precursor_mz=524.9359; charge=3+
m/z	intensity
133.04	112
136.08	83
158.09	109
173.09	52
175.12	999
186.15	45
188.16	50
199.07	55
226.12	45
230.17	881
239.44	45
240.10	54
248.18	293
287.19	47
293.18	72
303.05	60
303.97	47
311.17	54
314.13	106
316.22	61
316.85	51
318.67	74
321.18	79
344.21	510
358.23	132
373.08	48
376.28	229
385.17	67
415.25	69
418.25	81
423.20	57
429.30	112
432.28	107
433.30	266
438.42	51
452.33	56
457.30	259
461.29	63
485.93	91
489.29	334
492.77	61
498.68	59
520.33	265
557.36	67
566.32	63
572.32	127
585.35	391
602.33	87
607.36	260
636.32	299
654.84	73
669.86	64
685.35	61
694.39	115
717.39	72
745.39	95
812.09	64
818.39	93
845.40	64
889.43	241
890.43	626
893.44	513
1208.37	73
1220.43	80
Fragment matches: 376.28 -> y1, 433.30 -> y2, 520.33 -> y3, 607.36 -> y4, 694.39 -> y5, 418.25 -> b2, 489.29 -> b3, 636.32 -> b4, 572.32 -> b4-CH4SO, 461.29 -> a3, 230.17 -> cleaved tag
Proposed sequence: [TMT6plex]-STAM[Oxidation]NESSSGK[TMT6plex] [confident]
Chemical formula: C57[13C]8H111N15[15N]2O25S; Calculated monoisotopic mass: 1571.7867 Da; Matched intensity: 29%; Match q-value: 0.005; Protein: Replication termination factor 2 (RTF2, Q9BY42); Residues: 246-256; Taxon: Homo sapiens; Precursor neutral mass: 1571.786 Da; Order not fixed by the main ion series: S1-T2, N5-E6

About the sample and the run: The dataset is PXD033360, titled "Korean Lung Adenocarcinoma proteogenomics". Sample source (organism): Homo sapiens. Sample details: material: lung tissue; clinical group: never-smoker lung adenocarcinoma without EGFR or ALK alteration; extract: tryptic peptides, high-pH reversed-phase fraction, global proteome; fraction: 10. Peptides were generated by digestion with trypsin. Instrument = Q Exactive; fragmentation = HCD.